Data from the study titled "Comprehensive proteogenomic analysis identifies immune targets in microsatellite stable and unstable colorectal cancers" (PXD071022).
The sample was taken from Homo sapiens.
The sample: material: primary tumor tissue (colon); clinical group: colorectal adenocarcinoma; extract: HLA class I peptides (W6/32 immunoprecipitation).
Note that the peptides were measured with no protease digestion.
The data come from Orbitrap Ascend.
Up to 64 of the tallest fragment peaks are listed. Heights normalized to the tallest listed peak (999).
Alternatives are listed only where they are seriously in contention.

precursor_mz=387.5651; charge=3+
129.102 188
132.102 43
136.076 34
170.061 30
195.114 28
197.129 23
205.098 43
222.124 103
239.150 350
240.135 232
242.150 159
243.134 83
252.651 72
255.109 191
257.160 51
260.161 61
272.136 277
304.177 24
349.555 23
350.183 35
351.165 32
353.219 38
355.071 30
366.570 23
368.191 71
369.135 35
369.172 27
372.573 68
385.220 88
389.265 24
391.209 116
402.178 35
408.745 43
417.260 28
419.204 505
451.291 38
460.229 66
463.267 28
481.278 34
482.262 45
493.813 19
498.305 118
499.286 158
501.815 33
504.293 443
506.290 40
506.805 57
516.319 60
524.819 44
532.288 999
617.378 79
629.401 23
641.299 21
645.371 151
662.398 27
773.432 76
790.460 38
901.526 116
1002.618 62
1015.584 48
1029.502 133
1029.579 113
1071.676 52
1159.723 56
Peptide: DRFLLQKQL, almost certain
PTMs: none; Formula: C53H89N15O14; Calculated mass: 1159.6713 Da; Precursor mass error: +1.8 ppm; Intensity explained: 63%; Taxon: Homo sapiens; Precursor neutral mass: 1159.673 Da
Peak labels:
* 132.102 = y1
* 242.150 = y2-H2O
* 243.134 = y2-NH3
* 255.109 = b2-NH3
* 257.160 = QK internal
* 260.161 = y2
* 272.136 = b2
* 304.177 = RF internal
* 385.220 = QKQ internal
* 391.209 = a3
* 402.178 = b3-NH3
* 417.260 = RFL internal
* 419.204 = b3
* 498.305 = y4-H2O
* 499.286 = y4-NH3
* 504.293 = a4
* 506.290 = b8-H2O++
* 516.319 = y4
* 532.288 = b4
* 617.378 = a5
* 629.401 = y5
* 645.371 = b5
* 773.432 = b6
* 901.526 = b7
* 1029.579 = b8